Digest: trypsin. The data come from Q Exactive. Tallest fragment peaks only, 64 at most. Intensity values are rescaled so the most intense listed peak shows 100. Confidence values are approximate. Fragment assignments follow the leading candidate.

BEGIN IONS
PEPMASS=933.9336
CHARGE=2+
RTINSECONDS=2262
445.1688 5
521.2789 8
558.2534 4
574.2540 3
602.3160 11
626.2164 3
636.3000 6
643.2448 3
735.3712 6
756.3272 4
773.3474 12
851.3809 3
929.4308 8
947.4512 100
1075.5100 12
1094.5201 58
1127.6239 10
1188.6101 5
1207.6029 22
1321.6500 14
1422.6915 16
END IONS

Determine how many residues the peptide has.
It contains 16 residues.

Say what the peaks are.
521.2789,y4
636.3000,y5
735.3712,y6
947.4512,y8
1094.5201,y9
1207.6029,y10
1321.6500,y11
1422.6915,y12
445.1688,b4
773.3474,b7
929.4308,y8-H2O
756.3272,b7-NH3

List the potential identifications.
SQNDTNLFPDVDSTWK
Reliability: high
Alternatives: none

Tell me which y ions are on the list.
y4, y5, y6, y8, y9, y10, y11 and y12.

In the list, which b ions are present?
b4 and b7.

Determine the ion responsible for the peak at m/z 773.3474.
It is b7 at m/z 773.3474: the first 7 residues (SQNDTNL), charge 1+.